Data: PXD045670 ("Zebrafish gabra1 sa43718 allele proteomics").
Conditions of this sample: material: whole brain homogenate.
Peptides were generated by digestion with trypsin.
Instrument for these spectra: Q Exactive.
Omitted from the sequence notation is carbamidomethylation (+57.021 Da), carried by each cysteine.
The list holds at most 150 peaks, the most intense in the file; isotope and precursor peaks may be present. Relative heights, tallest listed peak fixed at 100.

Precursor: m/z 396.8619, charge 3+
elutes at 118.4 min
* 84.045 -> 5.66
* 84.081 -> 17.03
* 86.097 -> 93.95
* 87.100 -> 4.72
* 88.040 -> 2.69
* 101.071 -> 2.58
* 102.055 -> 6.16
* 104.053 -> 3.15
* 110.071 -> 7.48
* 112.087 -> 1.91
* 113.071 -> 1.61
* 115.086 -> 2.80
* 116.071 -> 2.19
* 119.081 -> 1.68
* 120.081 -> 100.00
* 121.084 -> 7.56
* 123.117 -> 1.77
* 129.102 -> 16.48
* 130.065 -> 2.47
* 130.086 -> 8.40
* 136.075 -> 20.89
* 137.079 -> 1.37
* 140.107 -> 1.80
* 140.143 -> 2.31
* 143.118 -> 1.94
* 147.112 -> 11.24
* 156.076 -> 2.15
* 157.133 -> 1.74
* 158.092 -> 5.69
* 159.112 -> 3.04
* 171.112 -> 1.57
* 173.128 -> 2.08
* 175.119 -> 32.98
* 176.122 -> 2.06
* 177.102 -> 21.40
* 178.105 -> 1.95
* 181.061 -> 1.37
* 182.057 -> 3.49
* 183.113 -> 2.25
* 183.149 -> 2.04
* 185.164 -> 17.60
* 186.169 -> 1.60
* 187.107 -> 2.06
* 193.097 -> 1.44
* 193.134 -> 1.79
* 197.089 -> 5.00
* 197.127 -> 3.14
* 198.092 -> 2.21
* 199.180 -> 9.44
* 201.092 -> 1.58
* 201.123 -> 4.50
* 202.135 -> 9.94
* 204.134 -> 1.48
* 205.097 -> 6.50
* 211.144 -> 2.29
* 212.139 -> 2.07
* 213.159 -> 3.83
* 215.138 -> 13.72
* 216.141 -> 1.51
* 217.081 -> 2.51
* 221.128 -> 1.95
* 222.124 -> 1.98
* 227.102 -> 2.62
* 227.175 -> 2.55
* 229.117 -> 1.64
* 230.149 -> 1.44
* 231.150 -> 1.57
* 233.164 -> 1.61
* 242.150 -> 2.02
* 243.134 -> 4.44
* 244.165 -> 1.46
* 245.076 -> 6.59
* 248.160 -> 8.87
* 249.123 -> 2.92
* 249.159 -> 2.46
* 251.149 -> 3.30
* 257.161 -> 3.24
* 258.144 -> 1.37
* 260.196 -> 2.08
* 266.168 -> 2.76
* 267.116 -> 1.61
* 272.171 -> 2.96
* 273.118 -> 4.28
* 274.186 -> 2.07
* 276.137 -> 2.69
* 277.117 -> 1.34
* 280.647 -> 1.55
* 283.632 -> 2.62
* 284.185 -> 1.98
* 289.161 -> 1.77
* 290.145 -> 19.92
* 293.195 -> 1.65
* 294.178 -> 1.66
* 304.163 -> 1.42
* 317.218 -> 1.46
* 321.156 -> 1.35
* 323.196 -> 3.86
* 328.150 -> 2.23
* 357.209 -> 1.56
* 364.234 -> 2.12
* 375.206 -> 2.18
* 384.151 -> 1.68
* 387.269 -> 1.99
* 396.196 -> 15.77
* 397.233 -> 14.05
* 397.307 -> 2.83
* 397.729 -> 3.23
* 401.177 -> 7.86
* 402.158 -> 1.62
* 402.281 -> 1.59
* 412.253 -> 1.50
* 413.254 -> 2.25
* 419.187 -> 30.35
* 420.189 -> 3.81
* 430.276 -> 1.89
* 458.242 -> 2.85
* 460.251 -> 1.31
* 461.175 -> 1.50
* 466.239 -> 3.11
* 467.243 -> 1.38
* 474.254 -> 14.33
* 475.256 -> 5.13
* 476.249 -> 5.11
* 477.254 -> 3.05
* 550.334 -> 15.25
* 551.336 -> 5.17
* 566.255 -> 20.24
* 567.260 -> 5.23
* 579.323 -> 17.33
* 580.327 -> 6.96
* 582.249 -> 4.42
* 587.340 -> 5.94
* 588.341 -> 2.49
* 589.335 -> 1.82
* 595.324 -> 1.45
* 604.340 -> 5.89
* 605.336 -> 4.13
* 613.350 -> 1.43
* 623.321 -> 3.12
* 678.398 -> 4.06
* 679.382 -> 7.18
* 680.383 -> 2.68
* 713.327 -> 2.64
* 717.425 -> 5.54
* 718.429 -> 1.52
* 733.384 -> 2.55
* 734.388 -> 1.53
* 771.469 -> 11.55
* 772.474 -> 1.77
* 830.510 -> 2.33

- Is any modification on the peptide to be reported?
  Yes, the peptide carries oxidation on M1.

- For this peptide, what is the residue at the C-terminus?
  Residue: arginine (R).

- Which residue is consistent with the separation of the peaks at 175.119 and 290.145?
  Taking the difference yields 115.026, in agreement with aspartate (D), residue mass 115.027.

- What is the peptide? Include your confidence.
  M[+15.9949]KVTFFEDR
P(correct): 99%

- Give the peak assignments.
  Imm-E-18 84.05; Imm-K-17 84.08; Imm-D 88.04; Imm-E 102.06; Imm-M 104.05; Imm-R-17 112.09; Imm-F 120.08; Imm-F M+1 121.08; y1-17 158.09; y1 175.12; y1 M+1 176.12; y3-18^2 201.09; b2-64 212.14; y2-17 273.12; b2 276.14; y4^2 283.63; y2 290.15; b3 375.21; y3-18 401.18; y3-17 402.16; b4-64 412.25; y3 419.19; y3 M+1 420.19; b4-18 458.24; b4 476.25; b4 M+1 477.25; y4 566.26; y4 M+1 567.26; a5 595.32; b5 623.32; y5 713.33